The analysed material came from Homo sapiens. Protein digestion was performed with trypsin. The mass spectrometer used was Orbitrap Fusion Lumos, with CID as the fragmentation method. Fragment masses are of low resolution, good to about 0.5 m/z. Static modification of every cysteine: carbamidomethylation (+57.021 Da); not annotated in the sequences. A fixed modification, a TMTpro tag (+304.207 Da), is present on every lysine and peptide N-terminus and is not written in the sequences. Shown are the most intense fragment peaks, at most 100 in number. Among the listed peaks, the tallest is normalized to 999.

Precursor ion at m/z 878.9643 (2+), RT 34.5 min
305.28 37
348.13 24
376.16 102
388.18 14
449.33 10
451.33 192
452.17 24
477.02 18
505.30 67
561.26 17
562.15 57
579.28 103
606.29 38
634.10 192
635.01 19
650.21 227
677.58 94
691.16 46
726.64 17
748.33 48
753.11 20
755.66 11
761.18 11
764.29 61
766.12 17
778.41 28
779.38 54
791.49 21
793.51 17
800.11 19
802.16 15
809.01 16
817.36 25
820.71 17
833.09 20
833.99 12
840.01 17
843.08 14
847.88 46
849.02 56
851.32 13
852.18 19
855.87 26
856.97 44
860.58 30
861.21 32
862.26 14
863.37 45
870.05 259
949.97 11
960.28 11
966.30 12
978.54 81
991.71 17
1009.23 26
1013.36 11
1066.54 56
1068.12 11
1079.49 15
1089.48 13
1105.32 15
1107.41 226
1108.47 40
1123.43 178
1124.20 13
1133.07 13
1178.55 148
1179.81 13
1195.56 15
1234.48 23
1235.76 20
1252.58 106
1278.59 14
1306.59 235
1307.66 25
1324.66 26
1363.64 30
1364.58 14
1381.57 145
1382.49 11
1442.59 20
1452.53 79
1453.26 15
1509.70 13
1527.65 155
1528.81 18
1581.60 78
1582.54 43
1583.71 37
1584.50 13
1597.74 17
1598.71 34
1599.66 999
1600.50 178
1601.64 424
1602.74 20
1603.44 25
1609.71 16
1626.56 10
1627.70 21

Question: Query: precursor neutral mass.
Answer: M = (m/z − 1.00728) × 2 = 1755.914 Da.

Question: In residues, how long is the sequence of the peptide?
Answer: Number of residues: 11.

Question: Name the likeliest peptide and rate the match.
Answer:
1. AEEGGETEAQK | 99%

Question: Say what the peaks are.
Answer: a1 at 348.13; b1 at 376.16; y1 at 451.33; y1 isotope at 452.17; y2 at 579.28; a3 at 606.29; b3 at 634.10; b3 isotope at 635.01; y3 at 650.21; b5 at 748.33; y4 at 779.38; y5-17 at 863.37; precursor-18^2 at 870.05; b7 at 978.54; y7 at 1066.54; b8 at 1107.41; b8 isotope at 1108.47; y8 at 1123.43; b9 at 1178.55; y9-18 at 1234.48; y9 at 1252.58; b10 at 1306.59; b10 isotope at 1307.66; y10-18 at 1363.64; y10 at 1381.57; y10 isotope at 1382.49